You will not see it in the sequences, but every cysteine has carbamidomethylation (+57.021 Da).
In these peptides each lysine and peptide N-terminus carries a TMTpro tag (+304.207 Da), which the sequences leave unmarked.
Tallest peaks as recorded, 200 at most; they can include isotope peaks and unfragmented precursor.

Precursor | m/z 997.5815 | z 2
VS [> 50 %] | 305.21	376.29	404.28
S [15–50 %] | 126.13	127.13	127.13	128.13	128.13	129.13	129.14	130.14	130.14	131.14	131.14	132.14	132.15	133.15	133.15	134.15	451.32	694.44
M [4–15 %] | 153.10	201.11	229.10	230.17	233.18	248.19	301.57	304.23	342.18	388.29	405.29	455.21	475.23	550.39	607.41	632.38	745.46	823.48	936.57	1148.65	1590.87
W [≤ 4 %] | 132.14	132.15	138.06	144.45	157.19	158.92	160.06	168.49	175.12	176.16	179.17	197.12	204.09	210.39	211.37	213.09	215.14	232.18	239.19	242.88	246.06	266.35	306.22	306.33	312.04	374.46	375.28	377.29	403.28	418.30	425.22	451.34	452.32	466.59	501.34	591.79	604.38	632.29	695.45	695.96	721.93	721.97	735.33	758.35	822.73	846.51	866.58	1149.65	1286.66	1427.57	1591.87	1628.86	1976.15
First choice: VPMITPDLESGVK
How sure: near certain
Modified residues: only the fixed ones
Precursor mass error: +3.5 ppm
Bonds covered: 11 of 12
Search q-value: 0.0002
Source protein: Plexin-A2 (Plxna2, D3ZWP6)
Location: 1638-1650
Taxon: Rattus norvegicus
Measured neutral mass: 1993.148 Da
Labelled peaks: 451.32 [y1], 550.39 [y2], 607.41 [y3], 694.44 [y4], 823.48 [y5], 936.57 [y6], 1148.65 [y8], 1590.87 [y12], 404.28 [b1], 501.34 [b2], 632.38 [b3], 745.46 [b4], 846.51 [b5], 376.29 [a1], 604.38 [a3], 201.11 [PM-CO internal], 213.09 [PD internal], 215.14 [IT internal], 229.10 [PM internal], 342.18 [PMI internal], 455.21 [PDLE internal], 305.21 [cleaved tag], 126.13 [tag reporter], 127.13 [tag reporter], 127.13 [tag reporter], 128.13 [tag reporter], 128.13 [tag reporter], 129.13 [tag reporter], 129.14 [tag reporter], 130.14 [tag reporter], 130.14 [tag reporter], 131.14 [tag reporter], 131.14 [tag reporter], 132.14 [tag reporter], 132.14 [tag reporter], 132.15 [tag reporter], 132.15 [tag reporter], 133.15 [tag reporter], 133.15 [tag reporter], 134.15 [tag reporter], 306.22 [cleaved tag 13C], 377.29 [a1 13C], 405.29 [b1 13C], 452.32 [y1 13C], 695.45 [y4 13C], 1149.65 [y8 13C], 1591.87 [y12 13C]

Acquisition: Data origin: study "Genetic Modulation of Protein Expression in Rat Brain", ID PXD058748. Organism: Rattus norvegicus. Experimental condition: material: whole brain. Digestion: trypsin. Instrument: Orbitrap Fusion, HCD.